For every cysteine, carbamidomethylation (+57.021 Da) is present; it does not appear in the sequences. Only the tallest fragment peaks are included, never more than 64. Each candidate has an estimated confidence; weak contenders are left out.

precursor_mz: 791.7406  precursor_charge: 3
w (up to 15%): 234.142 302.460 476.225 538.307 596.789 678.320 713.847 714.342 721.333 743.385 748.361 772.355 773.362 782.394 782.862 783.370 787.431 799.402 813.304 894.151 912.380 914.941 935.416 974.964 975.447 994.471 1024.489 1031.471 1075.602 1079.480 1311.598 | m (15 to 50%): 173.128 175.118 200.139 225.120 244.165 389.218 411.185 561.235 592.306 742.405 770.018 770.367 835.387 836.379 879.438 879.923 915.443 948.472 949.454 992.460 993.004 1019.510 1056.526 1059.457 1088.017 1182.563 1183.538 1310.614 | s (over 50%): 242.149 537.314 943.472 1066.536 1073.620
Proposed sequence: IQFVGACNPPTDPGRKPLSYR [0.90]
PTMs: only the fixed ones; Precursor mass error: -2.5 ppm; Bond coverage: 7 of 20; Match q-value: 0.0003
Fragment assignments: y1 = 175.118 | b2-NH3 = 225.120 | b2 = 242.149 | b3 = 389.218 | internal PPTD = 411.185 | y9++ = 537.314 | y13++ = 742.405 | y15++ = 879.438 | y17++ = 943.472 | y18++ = 993.004 | y19++ = 1066.536 | y9 = 1073.620

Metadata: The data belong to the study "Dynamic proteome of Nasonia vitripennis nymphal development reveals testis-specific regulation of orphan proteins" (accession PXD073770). Taxonomy: Nasonia vitripennis. Enzyme used for proteolysis: trypsin. Tandem mass spectra were obtained on Q Exactive HF.